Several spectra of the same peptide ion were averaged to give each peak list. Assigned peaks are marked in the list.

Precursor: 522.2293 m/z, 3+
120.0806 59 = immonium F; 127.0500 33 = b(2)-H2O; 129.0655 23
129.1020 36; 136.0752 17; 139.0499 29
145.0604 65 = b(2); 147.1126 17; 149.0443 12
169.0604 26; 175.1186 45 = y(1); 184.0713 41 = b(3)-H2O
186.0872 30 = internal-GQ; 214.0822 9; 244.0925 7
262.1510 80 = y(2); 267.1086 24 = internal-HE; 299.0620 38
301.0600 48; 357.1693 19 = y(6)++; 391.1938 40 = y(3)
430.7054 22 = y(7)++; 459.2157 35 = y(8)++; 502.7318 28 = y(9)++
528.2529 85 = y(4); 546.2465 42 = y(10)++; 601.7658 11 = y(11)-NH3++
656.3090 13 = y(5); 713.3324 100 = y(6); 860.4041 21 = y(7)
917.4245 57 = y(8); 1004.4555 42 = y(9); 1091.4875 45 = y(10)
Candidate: GSGSGQSSGFGQHESR (confident)
Mods: none; Chemical formula: C61H93N23O26; Protein match: Filaggrin-2 (FLG2, Q5D862); Species: Homo sapiens

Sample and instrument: Derived from Homo sapiens. The peptide ions were fragmented by HCD.